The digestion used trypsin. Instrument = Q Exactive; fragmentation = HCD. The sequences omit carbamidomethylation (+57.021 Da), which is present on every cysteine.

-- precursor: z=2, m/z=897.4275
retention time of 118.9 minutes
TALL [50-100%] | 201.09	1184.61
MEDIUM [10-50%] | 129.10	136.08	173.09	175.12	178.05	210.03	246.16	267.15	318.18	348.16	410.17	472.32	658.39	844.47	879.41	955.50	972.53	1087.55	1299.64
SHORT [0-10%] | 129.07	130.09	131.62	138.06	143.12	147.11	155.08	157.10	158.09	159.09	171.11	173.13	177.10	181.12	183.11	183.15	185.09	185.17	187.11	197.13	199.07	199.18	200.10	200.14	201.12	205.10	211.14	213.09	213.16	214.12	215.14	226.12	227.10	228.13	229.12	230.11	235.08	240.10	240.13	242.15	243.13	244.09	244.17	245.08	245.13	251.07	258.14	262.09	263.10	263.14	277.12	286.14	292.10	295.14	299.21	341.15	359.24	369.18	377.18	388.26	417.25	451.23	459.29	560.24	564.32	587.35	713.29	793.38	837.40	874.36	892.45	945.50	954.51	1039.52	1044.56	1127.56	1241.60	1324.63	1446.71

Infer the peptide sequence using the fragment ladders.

Taking the precursor at m/z 897.4275 with its charge of 2+, we get a neutral mass of 1792.840 Da.

Starting from water plus a proton (19.018), the y series reads from the C-terminus:
y1 175.12: +156.10 = R
y2 246.16: +71.04 = A
y3 359.24: +113.08 = L/I
y4 472.32: +113.08 = L/I
y5 587.35: +115.03 = D
y6 658.39: +71.04 = A
y7 844.47: +186.08 = W
y8 972.53: +128.06 = Q
y9 1087.55: +115.02 = D
y10 1184.61: +97.06 = P
y11 1299.64: +115.03 = a mass that would fit D
y12 1446.71: +147.07 = F
From the final y ion to the whole peptide (MH+): 347.14 = residues not identified by this step

Take a proton (1.007) as the start and read the b series from the N-terminus:
b2 201.09: +200.08 = perhaps A + E (order unknown)
b3 348.16: +147.07 = F

Putting the steps together: <200.08>FF<115.03>PDQWADLLAR. This is not a full sequence. Read L as L or I.

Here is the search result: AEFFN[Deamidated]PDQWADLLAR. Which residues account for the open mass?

Gap 200.08 -> AE (200.080)
Gap 115.03 -> N[Deamidated] (115.027)
Total: 1792.842 Da calculated, 1792.840 Da from the precursor.

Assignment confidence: 99%
Peak assignments: y1 at 175.12, y2 at 246.16, y3 at 359.24, y4 at 472.32, y5 at 587.35, y6 at 658.39, y7 at 844.47, y8 at 972.53, y9 at 1087.55, y10 at 1184.61, y11 at 1299.64, y12 at 1446.71, b2 at 201.09, b3 at 348.16, y1-NH3 at 158.09, y8-H2O at 954.51, y8-NH3 at 955.50, a2 at 173.09, internal N[Deamidated]P-CO at 185.09, internal DL-CO at 201.12, internal N[Deamidated]P at 213.09, internal DL at 229.12, internal DQ at 244.09, internal FN[Deamidated] at 263.10, internal FF-CO at 267.15, internal EF at 277.12, internal FF at 295.14, internal PDQ at 341.15, internal FFN[Deamidated] at 410.17, internal PDQWAD at 713.29, imm(W) at 159.09